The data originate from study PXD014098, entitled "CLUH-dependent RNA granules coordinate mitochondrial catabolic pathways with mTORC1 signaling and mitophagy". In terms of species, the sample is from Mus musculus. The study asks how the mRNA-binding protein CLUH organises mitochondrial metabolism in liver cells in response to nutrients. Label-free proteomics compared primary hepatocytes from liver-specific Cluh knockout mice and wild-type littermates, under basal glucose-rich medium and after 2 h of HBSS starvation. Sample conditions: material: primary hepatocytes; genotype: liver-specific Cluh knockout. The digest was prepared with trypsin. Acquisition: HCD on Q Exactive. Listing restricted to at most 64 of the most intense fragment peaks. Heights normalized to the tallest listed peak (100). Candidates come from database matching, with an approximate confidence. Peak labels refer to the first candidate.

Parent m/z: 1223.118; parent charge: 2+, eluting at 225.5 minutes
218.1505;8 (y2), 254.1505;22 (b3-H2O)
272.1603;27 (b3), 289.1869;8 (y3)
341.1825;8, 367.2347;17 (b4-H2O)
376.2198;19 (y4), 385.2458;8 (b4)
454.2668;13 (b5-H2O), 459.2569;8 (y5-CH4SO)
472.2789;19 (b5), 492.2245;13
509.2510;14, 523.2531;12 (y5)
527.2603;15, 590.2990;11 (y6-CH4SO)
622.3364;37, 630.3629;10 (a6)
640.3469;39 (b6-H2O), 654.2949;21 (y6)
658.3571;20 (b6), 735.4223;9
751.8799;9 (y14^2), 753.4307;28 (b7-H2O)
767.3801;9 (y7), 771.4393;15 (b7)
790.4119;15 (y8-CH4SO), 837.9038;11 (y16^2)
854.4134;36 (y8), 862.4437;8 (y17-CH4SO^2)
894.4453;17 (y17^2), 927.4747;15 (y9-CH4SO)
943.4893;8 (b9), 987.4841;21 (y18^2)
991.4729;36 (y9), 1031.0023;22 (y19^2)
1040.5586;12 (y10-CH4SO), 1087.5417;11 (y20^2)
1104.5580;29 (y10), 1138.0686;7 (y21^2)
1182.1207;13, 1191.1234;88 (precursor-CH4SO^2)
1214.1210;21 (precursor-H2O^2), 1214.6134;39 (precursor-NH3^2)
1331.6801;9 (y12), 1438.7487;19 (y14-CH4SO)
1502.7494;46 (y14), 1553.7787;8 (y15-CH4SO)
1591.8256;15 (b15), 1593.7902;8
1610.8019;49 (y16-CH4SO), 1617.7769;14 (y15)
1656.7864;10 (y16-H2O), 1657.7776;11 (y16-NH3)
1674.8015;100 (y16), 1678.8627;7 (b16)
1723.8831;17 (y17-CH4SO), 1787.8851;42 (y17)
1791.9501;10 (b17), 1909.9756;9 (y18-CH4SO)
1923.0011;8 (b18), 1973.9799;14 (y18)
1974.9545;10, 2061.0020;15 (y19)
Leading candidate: GLTLSWIGDGNNILHSIMM[Oxidation]SAAK
Estimated probability: 95%
Modified residues: oxidation on M19
Bond coverage: 18 of 22
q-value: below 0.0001
Source protein: Ornithine transcarbamylase, mitochondrial (Otc, P11725)
Neutral mass: 2444.221 Da
Order taken from the database: G1-L2, G10-N11, N12-I13, A22-K23